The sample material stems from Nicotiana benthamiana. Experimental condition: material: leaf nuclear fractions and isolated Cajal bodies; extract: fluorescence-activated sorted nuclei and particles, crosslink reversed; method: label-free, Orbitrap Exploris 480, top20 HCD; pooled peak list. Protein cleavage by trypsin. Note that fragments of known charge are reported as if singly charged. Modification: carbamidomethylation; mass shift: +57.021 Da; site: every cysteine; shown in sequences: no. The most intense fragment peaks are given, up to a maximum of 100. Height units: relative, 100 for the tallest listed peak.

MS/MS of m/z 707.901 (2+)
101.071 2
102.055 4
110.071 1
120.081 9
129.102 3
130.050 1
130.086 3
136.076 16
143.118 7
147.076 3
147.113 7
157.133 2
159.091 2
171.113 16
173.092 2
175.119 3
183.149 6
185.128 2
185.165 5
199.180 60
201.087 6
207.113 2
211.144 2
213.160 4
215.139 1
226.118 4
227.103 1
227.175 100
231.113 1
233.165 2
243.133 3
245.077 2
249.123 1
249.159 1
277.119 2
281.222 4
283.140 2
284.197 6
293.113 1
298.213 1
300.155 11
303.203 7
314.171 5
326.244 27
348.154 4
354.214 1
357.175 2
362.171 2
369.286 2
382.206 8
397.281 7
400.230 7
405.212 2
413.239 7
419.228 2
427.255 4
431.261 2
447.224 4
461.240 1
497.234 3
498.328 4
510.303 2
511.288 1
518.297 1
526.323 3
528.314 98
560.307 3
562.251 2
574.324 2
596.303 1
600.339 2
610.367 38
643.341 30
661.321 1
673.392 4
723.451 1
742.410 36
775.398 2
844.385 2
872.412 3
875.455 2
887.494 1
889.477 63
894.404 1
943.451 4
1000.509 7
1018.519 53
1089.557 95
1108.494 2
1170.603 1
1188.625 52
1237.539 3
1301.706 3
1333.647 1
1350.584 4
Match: LLVAEFVDPQGVK
Conf.: 0.99
Modifications: none
Molecular formula: C66H107N15O19
Matched intensity: 82%
Observed mass: 1413.787 Da
Ions assigned: imm(Q) (101.071), imm(E) (102.055), imm(F) (120.081), y1-H2O+ (129.102), y1-NH3+ (130.086), internal VA-CO (143.118), y1+ (147.113), internal VA (171.113), internal AE-CO (173.092), internal LV-CO (185.165), a2+ (199.180), internal AE (201.087), internal LV (213.160), internal PQ (226.118), b2+ (227.175), internal EF-CO (249.123), internal EF (277.119), internal PQG (283.140), internal LVA (284.197), internal VAE (300.155), y3+ (303.203), b3+ (326.244), internal AEF (348.154), internal FVD (362.171), a4+ (369.286), internal PQGV (382.206), b4+ (397.281), internal LVAE (413.239), y4+ (431.261), internal VAEF (447.224), a5+ (498.328), y5-NH3+ (511.288), b5+ (526.323), y5+ (528.314), y6+ (643.341), b6+ (673.392), y7+ (742.410), b8+ (887.494), y8+ (889.477), y9-H2O+ (1000.509), y9+ (1018.519), y10+ (1089.557), y11+ (1188.625), y12+ (1301.706)